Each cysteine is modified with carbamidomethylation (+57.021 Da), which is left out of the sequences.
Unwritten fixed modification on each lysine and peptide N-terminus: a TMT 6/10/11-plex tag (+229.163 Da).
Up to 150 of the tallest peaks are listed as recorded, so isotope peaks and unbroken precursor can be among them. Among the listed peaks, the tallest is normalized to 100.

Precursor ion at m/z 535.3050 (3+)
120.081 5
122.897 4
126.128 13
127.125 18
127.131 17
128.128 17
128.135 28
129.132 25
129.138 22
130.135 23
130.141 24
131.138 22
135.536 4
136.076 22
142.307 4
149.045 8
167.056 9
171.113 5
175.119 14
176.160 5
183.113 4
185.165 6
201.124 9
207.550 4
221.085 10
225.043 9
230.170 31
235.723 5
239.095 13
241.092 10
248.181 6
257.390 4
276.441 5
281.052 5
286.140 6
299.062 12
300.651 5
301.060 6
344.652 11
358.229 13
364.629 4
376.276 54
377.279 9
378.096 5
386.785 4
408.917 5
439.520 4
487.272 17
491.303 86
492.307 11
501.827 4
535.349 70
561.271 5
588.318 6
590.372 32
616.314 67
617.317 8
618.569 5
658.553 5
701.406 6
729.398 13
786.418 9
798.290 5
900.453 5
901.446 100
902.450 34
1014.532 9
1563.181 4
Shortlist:
1. QEELGDLVDK (99%)
PTMs: only the fixed ones; Molecular formula: C64[13C]8H120N14[15N]2O24; Explained intensity: 69%; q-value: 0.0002; Source protein: Huntingtin-interacting protein 1 (Hip1, Q8VD75)
Fragment matches: 126.128 reporter ion; 127.125 reporter ion; 127.131 reporter ion; 128.128 reporter ion; 128.135 reporter ion; 129.132 reporter ion; 129.138 reporter ion; 130.135 reporter ion; 130.141 reporter ion; 131.138 reporter ion; 171.113 internal LG; 230.170 tag ion; 286.140 internal LGD; 358.229 b1; 376.276 y1; 377.279 y1 13C; 487.272 b2; 491.303 y2; 492.307 y2 13C; 588.318 a3; 590.372 y3; 616.314 b3; 617.317 b3 13C; 701.406 a4; 729.398 b4; 786.418 b5; 901.446 b6; 902.450 b6 13C; 1014.532 b7

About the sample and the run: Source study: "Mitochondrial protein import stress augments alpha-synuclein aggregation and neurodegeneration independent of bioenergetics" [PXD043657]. The sample was sourced from Mus musculus. Conditions of this sample: material: spinal cord, Triton X-100 insoluble fraction; extract: 0.5% Triton X-100 insoluble fraction. The sample was digested using trypsin. The spectra were recorded on Orbitrap Fusion Lumos.